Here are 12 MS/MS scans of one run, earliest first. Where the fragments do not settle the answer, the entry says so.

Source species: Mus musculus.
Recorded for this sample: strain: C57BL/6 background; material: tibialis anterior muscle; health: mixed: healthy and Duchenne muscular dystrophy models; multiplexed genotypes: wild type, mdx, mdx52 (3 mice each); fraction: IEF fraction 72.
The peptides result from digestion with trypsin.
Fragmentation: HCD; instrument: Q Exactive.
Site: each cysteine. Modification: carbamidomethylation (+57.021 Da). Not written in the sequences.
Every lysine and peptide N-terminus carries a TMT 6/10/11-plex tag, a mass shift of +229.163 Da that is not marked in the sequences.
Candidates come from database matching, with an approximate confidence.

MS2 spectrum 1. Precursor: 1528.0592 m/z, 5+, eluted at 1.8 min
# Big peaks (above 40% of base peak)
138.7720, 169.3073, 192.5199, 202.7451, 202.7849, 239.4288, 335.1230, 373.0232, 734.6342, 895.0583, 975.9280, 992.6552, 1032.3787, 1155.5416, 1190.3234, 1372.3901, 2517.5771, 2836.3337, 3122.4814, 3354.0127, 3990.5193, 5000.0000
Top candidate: no peptide assigned

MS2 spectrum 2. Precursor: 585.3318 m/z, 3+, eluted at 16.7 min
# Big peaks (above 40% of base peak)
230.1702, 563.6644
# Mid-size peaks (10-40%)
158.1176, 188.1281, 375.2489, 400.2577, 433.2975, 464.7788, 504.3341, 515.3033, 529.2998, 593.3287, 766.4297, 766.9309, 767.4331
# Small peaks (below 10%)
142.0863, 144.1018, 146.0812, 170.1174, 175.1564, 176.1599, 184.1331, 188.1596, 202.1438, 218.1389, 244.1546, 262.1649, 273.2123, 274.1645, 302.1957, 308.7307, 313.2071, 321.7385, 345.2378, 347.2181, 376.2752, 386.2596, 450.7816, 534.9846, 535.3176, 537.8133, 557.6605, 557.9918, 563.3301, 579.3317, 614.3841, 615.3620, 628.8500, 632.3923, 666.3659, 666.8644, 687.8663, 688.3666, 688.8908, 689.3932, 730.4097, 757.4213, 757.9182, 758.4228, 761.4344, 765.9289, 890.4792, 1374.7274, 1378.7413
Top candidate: none found

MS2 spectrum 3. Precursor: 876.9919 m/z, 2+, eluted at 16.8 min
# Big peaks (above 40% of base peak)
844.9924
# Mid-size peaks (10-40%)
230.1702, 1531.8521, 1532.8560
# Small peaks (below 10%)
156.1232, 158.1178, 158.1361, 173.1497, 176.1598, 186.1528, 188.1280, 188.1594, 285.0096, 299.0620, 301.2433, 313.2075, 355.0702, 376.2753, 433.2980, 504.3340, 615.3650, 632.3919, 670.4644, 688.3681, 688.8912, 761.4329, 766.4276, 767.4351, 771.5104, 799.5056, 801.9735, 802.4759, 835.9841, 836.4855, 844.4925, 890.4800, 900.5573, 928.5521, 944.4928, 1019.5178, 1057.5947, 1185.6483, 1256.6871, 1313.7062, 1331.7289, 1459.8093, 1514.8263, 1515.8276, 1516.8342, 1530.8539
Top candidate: M[+15.9949]KEEEQAGK
Est. probability: 0.90
Lower-ranked matches: nothing close
What each peak is: 376.2753 -> y1 +K | 433.2980 -> y2 +G | 504.3340 -> y3 +A | 632.3919 -> y4 +Q | 761.4329 -> y5 +E | 890.4800 -> y6 +E | 1019.5178 -> y7 +E | 688.8912 -> y8++ +K | 615.3650 -> y4-NH3 | 670.4644 -> b2-CH4SO | 799.5056 -> b3-CH4SO | 928.5521 -> b4-CH4SO | 1057.5947 -> b5-CH4SO | 1185.6483 -> b6-CH4SO | 1256.6871 -> b7-CH4SO | 1313.7062 -> b8-CH4SO | 844.9924 -> precursor-CH4SO++ | 230.1702 -> cleaved tag

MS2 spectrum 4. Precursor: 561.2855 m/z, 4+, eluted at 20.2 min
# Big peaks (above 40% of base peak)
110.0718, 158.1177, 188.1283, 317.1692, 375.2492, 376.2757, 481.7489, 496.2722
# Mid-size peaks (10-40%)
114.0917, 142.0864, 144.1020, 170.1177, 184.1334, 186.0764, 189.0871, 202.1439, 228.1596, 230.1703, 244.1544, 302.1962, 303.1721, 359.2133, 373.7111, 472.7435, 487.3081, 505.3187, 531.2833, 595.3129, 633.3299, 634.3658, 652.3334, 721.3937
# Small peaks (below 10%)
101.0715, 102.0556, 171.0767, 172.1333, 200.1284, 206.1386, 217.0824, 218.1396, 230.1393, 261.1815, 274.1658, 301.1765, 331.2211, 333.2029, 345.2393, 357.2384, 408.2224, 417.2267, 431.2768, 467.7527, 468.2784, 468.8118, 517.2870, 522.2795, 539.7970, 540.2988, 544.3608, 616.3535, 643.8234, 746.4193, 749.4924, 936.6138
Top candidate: EHHLSEVQNM[+15.9949]ASEEK
Est. probability: 0.99
Lower-ranked matches: nothing close
What each peak is: 376.2757 -> y1 +K | 505.3187 -> y2 +E | 634.3658 -> y3 +E | 721.3937 -> y4 +S | 359.2133 -> b1 +E | 496.2722 -> b2 +H | 633.3299 -> b3 +H | 317.1692 -> b3++ | 746.4193 -> b4 +L | 373.7111 -> b4++ | 417.2267 -> b5++ +S | 481.7489 -> b6++ +E | 531.2833 -> b7++ +V | 595.3129 -> b8++ +Q | 652.3334 -> b9++ +N | 487.3081 -> y2-H2O | 244.1544 -> y2-H2O++ | 616.3535 -> y3-H2O | 408.2224 -> b5-H2O++ | 472.7435 -> b6-H2O++ | 522.2795 -> b7-H2O++ | 643.8234 -> b9-NH3++ | 331.2211 -> a1 | 468.2784 -> a2 | 189.0871 -> internal-SE-CO | 217.0824 -> internal-SE | 101.0715 -> imm Q | 102.0556 -> imm E | 110.0718 -> imm H | 230.1703 -> cleaved tag

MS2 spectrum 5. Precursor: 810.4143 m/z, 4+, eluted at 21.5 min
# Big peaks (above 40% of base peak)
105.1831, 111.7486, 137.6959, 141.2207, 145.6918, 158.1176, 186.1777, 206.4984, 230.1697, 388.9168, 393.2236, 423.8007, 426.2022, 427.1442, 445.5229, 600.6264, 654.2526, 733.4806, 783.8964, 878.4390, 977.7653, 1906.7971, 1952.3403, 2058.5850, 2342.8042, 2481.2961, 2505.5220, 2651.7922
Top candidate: unidentified

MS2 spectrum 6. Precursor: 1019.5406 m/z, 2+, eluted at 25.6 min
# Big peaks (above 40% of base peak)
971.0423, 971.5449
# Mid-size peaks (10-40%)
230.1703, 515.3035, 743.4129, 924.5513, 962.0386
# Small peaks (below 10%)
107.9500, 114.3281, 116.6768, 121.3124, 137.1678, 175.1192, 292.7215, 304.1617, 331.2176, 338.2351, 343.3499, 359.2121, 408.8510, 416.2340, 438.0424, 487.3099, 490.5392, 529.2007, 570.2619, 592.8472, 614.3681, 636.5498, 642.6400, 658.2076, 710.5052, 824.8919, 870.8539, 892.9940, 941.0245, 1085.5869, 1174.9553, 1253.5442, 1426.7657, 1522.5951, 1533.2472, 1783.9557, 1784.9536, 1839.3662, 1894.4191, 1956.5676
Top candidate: no peptide assigned

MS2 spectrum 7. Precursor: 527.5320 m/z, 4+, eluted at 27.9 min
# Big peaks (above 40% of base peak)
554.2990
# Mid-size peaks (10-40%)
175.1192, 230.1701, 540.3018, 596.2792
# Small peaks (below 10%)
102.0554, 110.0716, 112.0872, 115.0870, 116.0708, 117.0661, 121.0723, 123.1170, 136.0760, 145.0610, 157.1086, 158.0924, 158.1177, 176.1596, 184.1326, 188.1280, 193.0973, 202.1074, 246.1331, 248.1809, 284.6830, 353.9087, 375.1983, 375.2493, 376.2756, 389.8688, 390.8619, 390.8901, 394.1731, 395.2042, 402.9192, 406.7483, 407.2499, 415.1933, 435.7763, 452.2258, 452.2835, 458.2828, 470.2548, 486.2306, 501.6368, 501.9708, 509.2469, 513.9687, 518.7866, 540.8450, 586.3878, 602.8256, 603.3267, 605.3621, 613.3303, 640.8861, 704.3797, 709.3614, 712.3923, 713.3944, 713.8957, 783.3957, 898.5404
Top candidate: unassigned

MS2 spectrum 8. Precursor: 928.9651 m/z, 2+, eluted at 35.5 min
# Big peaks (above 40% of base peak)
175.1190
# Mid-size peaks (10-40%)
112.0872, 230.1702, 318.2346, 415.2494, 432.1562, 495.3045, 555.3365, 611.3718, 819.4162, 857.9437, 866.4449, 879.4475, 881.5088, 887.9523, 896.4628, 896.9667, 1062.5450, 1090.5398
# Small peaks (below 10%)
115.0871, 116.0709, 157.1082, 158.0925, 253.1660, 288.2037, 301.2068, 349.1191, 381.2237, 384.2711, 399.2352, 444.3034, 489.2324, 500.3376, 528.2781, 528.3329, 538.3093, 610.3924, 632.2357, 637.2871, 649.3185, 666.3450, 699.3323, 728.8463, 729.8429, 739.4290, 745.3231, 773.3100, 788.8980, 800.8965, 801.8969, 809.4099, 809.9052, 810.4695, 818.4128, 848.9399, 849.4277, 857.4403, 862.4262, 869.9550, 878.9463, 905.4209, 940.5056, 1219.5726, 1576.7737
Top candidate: unknown

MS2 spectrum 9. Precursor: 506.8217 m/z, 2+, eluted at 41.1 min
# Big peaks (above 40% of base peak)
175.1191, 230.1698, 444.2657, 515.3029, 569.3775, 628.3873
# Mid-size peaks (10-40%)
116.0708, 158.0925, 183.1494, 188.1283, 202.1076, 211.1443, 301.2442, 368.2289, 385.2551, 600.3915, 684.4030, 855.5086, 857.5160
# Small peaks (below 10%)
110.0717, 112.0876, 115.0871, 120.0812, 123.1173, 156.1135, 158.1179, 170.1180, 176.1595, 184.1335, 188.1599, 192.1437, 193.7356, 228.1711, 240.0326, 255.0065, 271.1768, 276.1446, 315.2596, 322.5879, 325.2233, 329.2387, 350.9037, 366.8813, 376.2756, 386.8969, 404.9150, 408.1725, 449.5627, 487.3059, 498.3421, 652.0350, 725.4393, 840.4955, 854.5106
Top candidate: VDAIPIR
Est. probability: 0.99
Lower-ranked matches: nothing close
What each peak is: 175.1191 -> y1 +R | 385.2551 -> y3 +PI | 498.3421 -> y4 +I | 569.3775 -> y5 +A | 684.4030 -> y6 +D | 329.2387 -> b1 +V | 444.2657 -> b2 +D | 515.3029 -> b3 +A | 628.3873 -> b4 +I | 725.4393 -> b5 +P | 158.0925 -> y1-NH3 | 271.1768 -> y2-NH3 | 368.2289 -> y3-NH3 | 301.2442 -> a1 | 487.3059 -> a3 | 600.3915 -> a4 | 183.1494 -> internal-IP-CO | 211.1443 -> internal-IP | 112.0876 -> imm R-NH3 | 230.1698 -> cleaved tag

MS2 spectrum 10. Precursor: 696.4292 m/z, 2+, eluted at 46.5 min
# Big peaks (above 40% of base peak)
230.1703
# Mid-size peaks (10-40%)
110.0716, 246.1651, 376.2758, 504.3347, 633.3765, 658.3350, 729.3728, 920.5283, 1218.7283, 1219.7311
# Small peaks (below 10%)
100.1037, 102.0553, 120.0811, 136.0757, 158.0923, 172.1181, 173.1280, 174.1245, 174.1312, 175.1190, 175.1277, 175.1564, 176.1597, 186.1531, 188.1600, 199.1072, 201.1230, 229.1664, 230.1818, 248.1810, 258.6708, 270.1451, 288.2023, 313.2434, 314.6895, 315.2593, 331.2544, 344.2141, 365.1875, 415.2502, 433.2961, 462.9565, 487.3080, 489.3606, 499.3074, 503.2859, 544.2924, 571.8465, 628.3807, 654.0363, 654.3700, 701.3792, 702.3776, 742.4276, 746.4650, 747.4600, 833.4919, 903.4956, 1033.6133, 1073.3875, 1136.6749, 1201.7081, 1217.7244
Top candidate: unidentified

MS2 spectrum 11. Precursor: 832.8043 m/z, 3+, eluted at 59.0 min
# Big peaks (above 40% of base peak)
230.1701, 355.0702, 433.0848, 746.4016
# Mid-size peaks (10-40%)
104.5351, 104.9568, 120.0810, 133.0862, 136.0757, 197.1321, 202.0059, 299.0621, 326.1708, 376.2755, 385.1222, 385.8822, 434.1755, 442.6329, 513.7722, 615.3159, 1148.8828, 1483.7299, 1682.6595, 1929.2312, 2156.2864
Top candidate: none found

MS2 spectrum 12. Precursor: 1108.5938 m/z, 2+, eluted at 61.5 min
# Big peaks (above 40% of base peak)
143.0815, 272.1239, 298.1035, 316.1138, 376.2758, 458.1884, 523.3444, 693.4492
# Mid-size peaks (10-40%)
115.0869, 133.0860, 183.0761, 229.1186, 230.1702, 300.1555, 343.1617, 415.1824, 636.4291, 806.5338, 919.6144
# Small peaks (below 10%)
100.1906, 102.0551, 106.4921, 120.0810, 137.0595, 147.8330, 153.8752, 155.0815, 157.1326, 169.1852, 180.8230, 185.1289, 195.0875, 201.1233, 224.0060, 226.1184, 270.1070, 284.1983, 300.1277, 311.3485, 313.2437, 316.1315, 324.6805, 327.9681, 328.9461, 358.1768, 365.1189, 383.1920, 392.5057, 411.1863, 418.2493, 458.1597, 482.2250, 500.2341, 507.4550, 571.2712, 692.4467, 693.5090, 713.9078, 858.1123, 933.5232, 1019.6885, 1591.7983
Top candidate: not identified